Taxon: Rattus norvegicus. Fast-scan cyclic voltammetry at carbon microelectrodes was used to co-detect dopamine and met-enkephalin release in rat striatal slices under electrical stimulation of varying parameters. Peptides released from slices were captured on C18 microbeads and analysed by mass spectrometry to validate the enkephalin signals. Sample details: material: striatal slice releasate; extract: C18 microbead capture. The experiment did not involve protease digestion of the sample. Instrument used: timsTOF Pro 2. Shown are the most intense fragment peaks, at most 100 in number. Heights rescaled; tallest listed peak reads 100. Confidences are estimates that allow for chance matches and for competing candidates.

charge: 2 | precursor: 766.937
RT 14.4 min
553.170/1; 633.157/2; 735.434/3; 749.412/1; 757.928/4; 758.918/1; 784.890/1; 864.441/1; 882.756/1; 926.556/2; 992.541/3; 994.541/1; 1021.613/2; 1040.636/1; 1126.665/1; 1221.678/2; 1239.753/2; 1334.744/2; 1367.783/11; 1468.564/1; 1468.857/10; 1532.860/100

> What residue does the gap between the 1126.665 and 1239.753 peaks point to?
Subtraction gives 113.088, which matches the residue mass of leucine or isoleucine (L/I) (113.084).

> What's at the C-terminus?
M = methionine.

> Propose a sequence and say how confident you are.
PTLTKKEKISLQM(ox), probability 0.99

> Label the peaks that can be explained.
757.928: p-18^2
864.441: y7
926.556: b8
992.541: y8
1021.613: b9-18
1126.665: b10
1221.678: y10
1239.753: b11
1334.744: y11
1367.783: b12
1532.860: p

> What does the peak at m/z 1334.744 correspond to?
m/z 1334.744, ion y11, the last 11 residues (LTKKEKISLQM), charge 1+.